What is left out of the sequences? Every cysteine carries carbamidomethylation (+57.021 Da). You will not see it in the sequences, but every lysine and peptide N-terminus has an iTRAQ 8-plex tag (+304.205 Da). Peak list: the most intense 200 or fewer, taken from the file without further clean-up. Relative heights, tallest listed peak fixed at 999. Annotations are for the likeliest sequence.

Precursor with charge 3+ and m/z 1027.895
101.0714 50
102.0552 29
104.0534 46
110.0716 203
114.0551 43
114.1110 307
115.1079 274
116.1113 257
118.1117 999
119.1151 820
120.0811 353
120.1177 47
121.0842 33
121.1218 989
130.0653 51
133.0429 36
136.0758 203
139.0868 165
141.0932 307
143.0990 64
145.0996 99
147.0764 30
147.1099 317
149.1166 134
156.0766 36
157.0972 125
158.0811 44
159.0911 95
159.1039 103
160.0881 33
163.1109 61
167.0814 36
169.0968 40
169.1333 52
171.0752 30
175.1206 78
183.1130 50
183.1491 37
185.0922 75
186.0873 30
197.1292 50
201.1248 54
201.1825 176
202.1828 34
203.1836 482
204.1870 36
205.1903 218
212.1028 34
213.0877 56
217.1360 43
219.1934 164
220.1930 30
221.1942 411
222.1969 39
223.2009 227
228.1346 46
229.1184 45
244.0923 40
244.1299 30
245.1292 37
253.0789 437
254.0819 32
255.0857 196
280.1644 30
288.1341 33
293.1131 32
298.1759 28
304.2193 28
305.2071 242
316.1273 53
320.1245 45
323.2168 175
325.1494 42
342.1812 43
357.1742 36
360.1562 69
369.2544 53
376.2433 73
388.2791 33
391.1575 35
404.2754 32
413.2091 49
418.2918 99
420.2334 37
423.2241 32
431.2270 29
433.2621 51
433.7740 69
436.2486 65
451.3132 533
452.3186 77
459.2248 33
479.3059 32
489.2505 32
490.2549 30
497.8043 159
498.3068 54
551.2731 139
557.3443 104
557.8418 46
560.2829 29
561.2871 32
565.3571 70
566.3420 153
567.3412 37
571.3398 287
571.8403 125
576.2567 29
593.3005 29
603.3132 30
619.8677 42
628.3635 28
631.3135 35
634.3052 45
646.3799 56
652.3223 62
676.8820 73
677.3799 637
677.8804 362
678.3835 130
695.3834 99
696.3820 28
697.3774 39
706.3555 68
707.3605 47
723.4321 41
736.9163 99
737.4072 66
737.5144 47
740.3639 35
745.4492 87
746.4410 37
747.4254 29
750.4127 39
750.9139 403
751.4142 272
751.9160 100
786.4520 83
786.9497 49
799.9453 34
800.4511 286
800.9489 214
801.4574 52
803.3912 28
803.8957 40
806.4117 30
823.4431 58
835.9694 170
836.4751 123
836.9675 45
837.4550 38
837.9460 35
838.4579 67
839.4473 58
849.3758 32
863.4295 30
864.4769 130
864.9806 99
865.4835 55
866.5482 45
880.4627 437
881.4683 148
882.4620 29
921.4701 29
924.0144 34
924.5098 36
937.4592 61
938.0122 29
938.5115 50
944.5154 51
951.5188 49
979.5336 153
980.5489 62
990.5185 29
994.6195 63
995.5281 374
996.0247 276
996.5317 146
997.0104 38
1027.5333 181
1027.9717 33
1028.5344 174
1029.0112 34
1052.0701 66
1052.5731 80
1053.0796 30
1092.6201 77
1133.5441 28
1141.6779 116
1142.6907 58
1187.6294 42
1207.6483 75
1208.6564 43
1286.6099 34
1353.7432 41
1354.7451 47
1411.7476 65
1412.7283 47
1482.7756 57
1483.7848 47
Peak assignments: y1 +K (451.31), y2 +D (566.34), y3 +E (695.38), y4 +Q (823.44), y5 +G (880.46), y6 +V (979.53), y7 +L (1092.62), y8 +D (1207.65), y10 +GF (1411.75), y10^2+ (706.36), y11 +A (1482.78), b1 +K (737.51), b1^2+ (369.25), b2 +E (866.55), b2^2+ (433.77), b3 +Q (994.62), b3^2+ (497.80), b4 +F (1141.68), b4^2+ (571.34), b5^2+ +P (619.87), b6 +D (1353.74), b6^2+ (677.38), b7^2+ +F (750.91), b8^2+ +V (800.45), b9^2+ +A (835.97), b10^2+ +G (864.48), b11^2+ +F (938.01), b12^2+ +D (995.53), b13^2+ +L (1052.07), y4-NH3 (806.41), y5-NH3 (863.43), y10-H2O^2+ (697.38), internal-VAG (228.13), internal-GFD (320.12), internal-FPD (360.16), internal-AGFD (391.16), internal-PDFV (459.22), immonium Q (101.07), immonium E (102.06), tag reporter (114.11), tag reporter (115.11), tag reporter (116.11), tag reporter (118.11), tag reporter (119.12), tag reporter (120.12), tag reporter (121.12), y1 iso1 (452.32), b3^2+ iso1 (498.31), y2 iso1 (567.34), b4^2+ iso1 (571.84), b6^2+ iso1 (677.88), b6^2+ iso2 (678.38), y3 iso1 (696.38), b7^2+ iso1 (751.41), b7^2+ iso2 (751.92), b8^2+ iso1 (800.95), b8^2+ iso2 (801.46), b9^2+ iso1 (836.48), b10^2+ iso1 (864.98), b10^2+ iso2 (865.48), y5 iso1 (881.47), b11^2+ iso1 (938.51), b12^2+ iso1 (996.02), b12^2+ iso2 (996.53), b13^2+ iso1 (1052.57), b13^2+ iso2 (1053.08), b4 iso1 (1142.69), y8 iso1 (1208.66), b6 iso1 (1354.75), y11 iso1 (1483.78)
Possible sequences: {"KEQFPDFVAGFDLVGQEDK": "secure, 99%"}
Mods: only the fixed ones
Molecular formula: C120[13C]21H217N32[15N]3O41
Calculated mass: 3080.6587 Da
Explained intensity: 54%
Bond coverage: 18 of 18
Organism: Penaeus vannamei
Neutral mass: 3080.663 Da
Termini: one end was not made by the enzyme

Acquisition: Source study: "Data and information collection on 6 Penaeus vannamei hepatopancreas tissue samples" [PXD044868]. Sample species: Penaeus vannamei. Recorded for this sample: material: hepatopancreas; treatment: white spot syndrome virus infection; time: 12 h post infection. Digestion enzyme: trypsin. The mass spectrometer was Q Exactive HF.